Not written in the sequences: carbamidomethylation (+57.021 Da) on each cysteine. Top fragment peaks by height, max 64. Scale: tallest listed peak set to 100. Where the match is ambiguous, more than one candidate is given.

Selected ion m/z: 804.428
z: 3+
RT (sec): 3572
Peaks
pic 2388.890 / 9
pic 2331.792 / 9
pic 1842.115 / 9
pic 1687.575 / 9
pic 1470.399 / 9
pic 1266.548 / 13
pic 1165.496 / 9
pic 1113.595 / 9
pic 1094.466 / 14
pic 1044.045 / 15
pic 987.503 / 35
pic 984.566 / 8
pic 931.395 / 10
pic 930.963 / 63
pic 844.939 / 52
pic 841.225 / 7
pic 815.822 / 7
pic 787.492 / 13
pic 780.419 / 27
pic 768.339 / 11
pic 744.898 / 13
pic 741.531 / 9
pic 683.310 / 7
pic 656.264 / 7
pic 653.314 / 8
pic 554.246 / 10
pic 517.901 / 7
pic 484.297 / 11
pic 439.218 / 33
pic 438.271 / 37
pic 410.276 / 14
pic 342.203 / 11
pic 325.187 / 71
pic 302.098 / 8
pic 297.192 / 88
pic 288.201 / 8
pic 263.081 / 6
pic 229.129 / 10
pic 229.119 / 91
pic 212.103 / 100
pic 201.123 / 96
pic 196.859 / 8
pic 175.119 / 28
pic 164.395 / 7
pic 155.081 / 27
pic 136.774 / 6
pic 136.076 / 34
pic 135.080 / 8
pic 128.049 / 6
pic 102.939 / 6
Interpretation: PGGLLLGDEAPNFEANTTIGRIR
Assignment confidence: high, 90%
Modified residues: none
Elemental formula: C105H171N31O34
Calculated monoisotopic mass: 2410.2605 Da
Explained intensity: 55%
Cleavages seen: 10 of 22
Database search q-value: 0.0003
From protein: Peroxiredoxin-6 (Prdx6, O08709)
Precursor neutral mass: 2410.262 Da
Stretches of unproven order: P1-G2, G7-D8, P11-R21
Labelled peaks: b_3 = 212.103; a_4 = 297.192; b_4 = 325.187; y_17 2+ = 930.963; y_15 2+ = 844.939; b_5 = 438.271; y_18 2+ = 987.503; y_1 = 175.119; y_14 2+ = 780.419; b_2 = 155.081; y_19 2+ = 1044.045; a_5 = 410.276; y_13 2+ = 744.898; y_4-NH3 = 484.297; y_10-NH3 = 1113.595; internal-GDE = 302.098; y_2 = 288.201; y_9-NH3 = 984.566
Probably mixed in: DLLTAYYDVDYEK/2 at m/z 804.38, with b_2 = 229.119; b_3 = 342.203; y_3 = 439.218; y_4 = 554.246; y_5 = 653.314; y_6 = 768.339; y_8 = 1094.466; y_9 = 1165.496; y_10 = 1266.548

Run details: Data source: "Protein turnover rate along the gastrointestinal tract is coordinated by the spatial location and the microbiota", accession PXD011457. Sample species: Mus musculus. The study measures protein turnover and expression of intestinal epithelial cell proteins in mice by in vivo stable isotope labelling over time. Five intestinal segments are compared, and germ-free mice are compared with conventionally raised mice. Sample conditions: treatment: germ-free. enzyme=trypsin. Precursor fragmentation: HCD.